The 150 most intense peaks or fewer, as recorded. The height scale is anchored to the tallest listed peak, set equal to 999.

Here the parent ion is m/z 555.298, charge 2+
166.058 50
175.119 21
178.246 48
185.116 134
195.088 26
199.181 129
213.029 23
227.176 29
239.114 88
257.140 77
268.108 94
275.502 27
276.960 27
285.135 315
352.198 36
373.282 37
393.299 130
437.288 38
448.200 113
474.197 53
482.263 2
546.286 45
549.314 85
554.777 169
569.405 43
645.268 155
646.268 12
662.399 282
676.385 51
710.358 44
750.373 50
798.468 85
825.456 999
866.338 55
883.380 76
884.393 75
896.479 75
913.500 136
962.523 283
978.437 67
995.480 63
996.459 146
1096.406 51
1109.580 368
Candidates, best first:
  FHYIFNLR: confident, 99%
Elemental formula: C55H76N14O11
Calculated mass: 1108.5818 Da
Explained intensity: 44%
Cleavages seen: 5 of 7
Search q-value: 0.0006
Order taken from the database: F5-L7
Assignments: 175.119 is y1; 257.140 is a2; 285.135 is b2; 448.200 is b3; 549.314 is y4; 662.399 is y5; 825.456 is y6; 962.523 is y7

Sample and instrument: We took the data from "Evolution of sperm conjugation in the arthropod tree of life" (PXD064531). Experimental condition: organism: Lepyronia quadrangularis; material: spermatostyles (pooled from several males); extract: SDS-PAGE gel slice, in-gel tryptic digest; fraction: gel slice 1. Enzyme: trypsin. Source instrument: Orbitrap Fusion Lumos.